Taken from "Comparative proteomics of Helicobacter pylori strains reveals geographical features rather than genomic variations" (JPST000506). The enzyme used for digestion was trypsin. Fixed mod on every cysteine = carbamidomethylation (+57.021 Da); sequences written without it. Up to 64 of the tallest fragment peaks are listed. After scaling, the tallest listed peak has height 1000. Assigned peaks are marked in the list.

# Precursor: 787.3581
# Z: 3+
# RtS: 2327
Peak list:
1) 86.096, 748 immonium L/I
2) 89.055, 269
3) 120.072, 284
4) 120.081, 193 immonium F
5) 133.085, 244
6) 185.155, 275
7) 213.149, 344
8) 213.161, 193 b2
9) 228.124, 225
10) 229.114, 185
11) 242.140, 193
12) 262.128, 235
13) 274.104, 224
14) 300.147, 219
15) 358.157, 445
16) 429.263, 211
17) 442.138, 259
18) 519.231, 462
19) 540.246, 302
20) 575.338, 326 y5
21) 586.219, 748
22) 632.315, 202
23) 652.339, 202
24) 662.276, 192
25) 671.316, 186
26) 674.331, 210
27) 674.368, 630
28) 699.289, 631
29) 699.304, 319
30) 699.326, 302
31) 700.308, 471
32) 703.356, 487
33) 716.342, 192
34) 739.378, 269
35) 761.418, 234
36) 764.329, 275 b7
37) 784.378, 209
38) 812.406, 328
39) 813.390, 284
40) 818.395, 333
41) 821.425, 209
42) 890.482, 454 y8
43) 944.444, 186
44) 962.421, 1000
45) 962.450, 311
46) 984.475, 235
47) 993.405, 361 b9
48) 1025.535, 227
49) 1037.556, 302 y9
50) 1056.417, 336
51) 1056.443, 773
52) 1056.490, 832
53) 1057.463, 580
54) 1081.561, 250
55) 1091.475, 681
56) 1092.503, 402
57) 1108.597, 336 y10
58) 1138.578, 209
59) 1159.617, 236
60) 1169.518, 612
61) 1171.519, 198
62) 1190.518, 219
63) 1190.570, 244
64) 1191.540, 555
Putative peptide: VLADM[Oxidation]AM[Oxidation]NDMQAFESVLESVK
Confidence: 0.85
Lower-ranked matches: nothing close
PTMs: oxidation on M5 and oxidation on M7 | Formula: C99H162N24O36S3 | Calculated monoisotopic mass: 2359.0746 Da | Bonds covered: 7 of 20 | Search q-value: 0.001 | Observed mass: 2359.052 Da | Stretches of unproven order: V1-L2, A3-M7, N8-D9, M10-Q11, E14-V16, L17-K21